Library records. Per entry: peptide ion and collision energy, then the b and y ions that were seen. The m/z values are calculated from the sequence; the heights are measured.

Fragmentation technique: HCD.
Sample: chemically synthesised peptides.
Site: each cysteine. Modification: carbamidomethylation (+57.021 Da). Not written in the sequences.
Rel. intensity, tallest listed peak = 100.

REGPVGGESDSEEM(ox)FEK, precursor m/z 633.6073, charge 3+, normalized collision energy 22
539.294 = 100 "b5"
782.379 = 79 "b8"
915.376 = 60 "y7"
699.302 = 54 "y5"
492.723 = 52 "b10^2"
559.221 = 49 "y9^2"
1030.403 = 41 "y8"
828.344 = 39 "y6"
391.693 = 38 "b8^2"
536.239 = 38 "b11^2"
653.337 = 38 "b7"
1117.435 = 38 "y9"
596.315 = 36 "b6"
435.209 = 34 "b9^2"
147.113 = 29 "y1"
458.192 = 29 "y7^2"
876.854 = 28 "b16^2"
600.760 = 23 "b12^2"
423.224 = 22 "y3"
570.259 = 20 "y4"
738.799 = 20 "b14^2"
680.764 = 19 "y12^2"
984.438 = 19 "b10"
515.705 = 16 "y8^2"
665.281 = 16 "b13^2"
869.411 = 16 "b9"
327.172 = 15 "b7^2"
276.155 = 14 "y2"
343.172 = 10 "b3"
812.333 = 9 "b15^2"
652.253 = 8 "y11^2"
220.616 = 6 "b4^2"
623.743 = 6 "y10^2"
286.151 = 5 "b2"
298.661 = 5 "b6^2"
414.676 = 4 "y6^2"
730.298 = 4 "y13^2"
1071.470 = 4 "b11"
350.155 = 3 "y5^2"
440.225 = 3 "b4"
1200.513 = 3 "b12"
1360.521 = 3 "y12"
270.150 = 2 "b5^2"
1246.478 = 2 "y10"
807.335 = 1 "y15^2"
1303.500 = 1 "y11"
1329.555 = 1 "b13"

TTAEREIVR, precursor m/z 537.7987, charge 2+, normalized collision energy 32
175.119 = 100 "y1"
900.479 = 59 "b8"
336.711 = 39 "y5^2"
801.410 = 38 "b7"
872.495 = 36 "y7"
203.103 = 26 "b2"
387.271 = 22 "y3"
688.326 = 19 "b6"
436.751 = 13 "y7^2"
487.275 = 8 "y8^2"
559.283 = 8 "b5"
274.187 = 6 "y2"
401.233 = 5 "y6^2"
344.667 = 3 "b6^2"
403.182 = 3 "b4"

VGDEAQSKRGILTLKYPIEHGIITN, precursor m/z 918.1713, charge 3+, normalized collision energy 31
798.957 = 100 "b15^2"
880.489 = 76 "b16^2"
234.108 = 71 "y2"
993.536 = 71 "y9"
734.910 = 50 "b14^2"
133.061 = 38 "y1"
1156.600 = 38 "y10"
272.124 = 29 "b3"
627.844 = 29 "b12^2"
678.367 = 29 "b13^2"
571.302 = 24 "b11^2"
654.357 = 24 "y6"
1203.661 = 24 "b22^2"
1118.608 = 21 "b20^2"
401.167 = 18 "b4"
1050.078 = 18 "b19^2"
347.193 = 15 "y3"
1147.119 = 15 "b21^2"
1260.203 = 15 "b23^2"
1284.695 = 15 "y11"
157.097 = 12 "b2"
472.204 = 12 "b5"
985.557 = 12 "b18^2"
1141.596 = 12 "b11"
1254.680 = 12 "b12"
600.262 = 9 "b6"
783.400 = 9 "y7"
1468.812 = 9 "b14"
642.851 = 6 "y11^2"
896.484 = 6 "y8"
929.015 = 6 "b17^2"
1077.126 = 6 "y19^2"
1355.728 = 6 "b13"
1397.779 = 6 "y12"
460.277 = 3 "y4"
486.249 = 3 "b9^2"
514.760 = 3 "b10^2"
517.298 = 3 "y5"
749.917 = 3 "y13^2"
1141.155 = 3 "y20^2"
1176.674 = 3 "y21^2"
1327.219 = 3 "y24^2"
1498.826 = 3 "y13"
1596.907 = 3 "b15"

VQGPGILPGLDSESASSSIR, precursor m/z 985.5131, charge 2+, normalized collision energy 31
1305.628 = 100 "y13"
1418.712 = 24 "y14"
923.443 = 15 "y9"
549.299 = 8 "y5"
653.318 = 8 "y13^2"
552.314 = 7 "b6"
1208.575 = 7 "y12"
228.134 = 6 "b2"
665.398 = 6 "b7"
707.368 = 6 "y7"
1038.470 = 6 "y10"
709.860 = 5 "y14^2"
175.119 = 4 "y1"
843.439 = 4 "y17^2"
1742.892 = 3 "y18"
285.156 = 2 "b3"
836.411 = 2 "y8"
871.950 = 2 "y18^2"
1151.554 = 2 "y11"
1531.796 = 2 "y15"
1588.818 = 2 "y16"
375.235 = 1 "y3"
462.267 = 1 "y4"
1685.870 = 1 "y17"

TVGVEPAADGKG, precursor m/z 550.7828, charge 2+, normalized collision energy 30
900.442 = 100 "y10"
615.310 = 55 "y7"
201.123 = 44 "b2"
744.352 = 25 "y8"
258.145 = 20 "b3"
357.213 = 7 "b4"
261.156 = 6 "y3"
376.183 = 6 "y4"
843.421 = 6 "y9"
447.220 = 5 "y5"
486.256 = 3 "b5"
500.259 = 3 "y11^2"
518.257 = 3 "y6"
308.158 = 2 "y7^2"

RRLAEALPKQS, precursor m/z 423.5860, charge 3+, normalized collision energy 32
405.751 = 100 "b7^2"
518.325 = 59 "b9^2"
349.209 = 43 "b6^2"
313.690 = 19 "b5^2"
810.494 = 13 "b7"
454.277 = 12 "b8^2"
697.410 = 9 "b6"
106.050 = 6 "y1"
234.108 = 6 "y2"
459.256 = 2 "y4"
626.373 = 2 "b5"
157.108 = 1 "b2^2"

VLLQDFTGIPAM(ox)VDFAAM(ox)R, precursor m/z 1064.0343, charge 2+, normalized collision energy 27
1140.518 = 100 "y10"
1310.623 = 15 "y12"
987.551 = 14 "b9"
874.467 = 12 "b8"
1411.671 = 11 "y13"
213.160 = 8 "b2"
569.329 = 6 "b5"
611.297 = 6 "y5"
326.244 = 5 "b3"
726.324 = 5 "y6"
1253.602 = 5 "y11"
716.398 = 4 "b6"
393.191 = 3 "y3"
454.302 = 3 "b4"
464.229 = 3 "y4"
817.445 = 3 "b7"
825.392 = 3 "y7"
1558.739 = 3 "y14"
1673.766 = 3 "y15"
175.119 = 2 "y1"
322.154 = 2 "y2"
972.428 = 2 "y8"
1043.465 = 2 "y9"

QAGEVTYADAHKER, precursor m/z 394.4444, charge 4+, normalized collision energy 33
413.712 = 100 "y7^2"
320.680 = 53 "y5^2"
495.244 = 52 "y8^2"
432.257 = 51 "y3"
285.161 = 47 "y4^2"
378.193 = 40 "y6^2"
386.167 = 34 "b4"
640.353 = 33 "y5"
569.315 = 32 "y4"
755.379 = 31 "y6"
175.119 = 28 "y1"
826.417 = 25 "y7"
304.162 = 20 "y2"
200.103 = 12 "b2"
485.235 = 12 "b5"
545.767 = 10 "y9^2"
257.124 = 6 "b3"
440.218 = 5 "y11^3"
989.480 = 2 "y8"
330.498 = 1 "y8^3"